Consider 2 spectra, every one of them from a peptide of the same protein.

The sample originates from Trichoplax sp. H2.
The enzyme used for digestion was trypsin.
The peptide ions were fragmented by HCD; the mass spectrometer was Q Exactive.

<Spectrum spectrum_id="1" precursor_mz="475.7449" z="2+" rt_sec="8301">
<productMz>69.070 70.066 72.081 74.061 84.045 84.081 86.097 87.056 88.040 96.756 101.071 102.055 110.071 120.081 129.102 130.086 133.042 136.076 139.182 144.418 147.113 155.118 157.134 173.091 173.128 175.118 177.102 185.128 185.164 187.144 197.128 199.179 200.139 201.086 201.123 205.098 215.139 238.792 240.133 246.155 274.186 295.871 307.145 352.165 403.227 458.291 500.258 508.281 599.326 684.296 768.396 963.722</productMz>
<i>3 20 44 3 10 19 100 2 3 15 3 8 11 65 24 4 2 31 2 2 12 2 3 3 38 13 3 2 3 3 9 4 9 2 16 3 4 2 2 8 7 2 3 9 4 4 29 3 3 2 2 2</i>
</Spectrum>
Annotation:
175.118,y1
500.258,y5
599.326,y6
205.098,b2
352.165,b3
177.102,a2
70.066,immonium P
72.081,immonium V
87.056,immonium N
120.081,immonium F
Rank 1: FGFVPNGGR (90%)

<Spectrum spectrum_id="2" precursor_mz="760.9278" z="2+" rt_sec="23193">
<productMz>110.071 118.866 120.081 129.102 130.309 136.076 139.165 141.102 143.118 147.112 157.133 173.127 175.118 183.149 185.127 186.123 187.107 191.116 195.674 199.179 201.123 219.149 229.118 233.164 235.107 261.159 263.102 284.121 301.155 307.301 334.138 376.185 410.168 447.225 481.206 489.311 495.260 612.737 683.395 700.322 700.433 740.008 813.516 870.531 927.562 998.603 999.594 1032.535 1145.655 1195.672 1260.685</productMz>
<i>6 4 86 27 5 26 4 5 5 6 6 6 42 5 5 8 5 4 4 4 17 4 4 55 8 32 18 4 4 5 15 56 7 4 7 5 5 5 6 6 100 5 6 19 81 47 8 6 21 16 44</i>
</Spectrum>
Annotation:
175.118,y1
700.433,y6
813.516,y7
870.531,y8
927.562,y9
998.603,y10
1145.655,y11
1260.685,y12
261.159,b2
376.185,b3
233.164,a2
235.107,FD-CO internal
263.102,FD internal
334.138,DFA internal
410.168,FDF internal
481.206,FDFA internal
120.081,immonium F
Rank 1: IFDFAGGIPTTLLR (99%)

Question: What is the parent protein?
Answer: Trehalase (TRIADDRAFT_64009, B3RZE8, Trichoplax adhaerens).

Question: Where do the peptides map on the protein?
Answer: FGFVPNGGR (201-209), IFDFAGGIPTTLLR (440-453).

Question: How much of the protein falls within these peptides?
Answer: Coverage = 23/588 residues = 4%.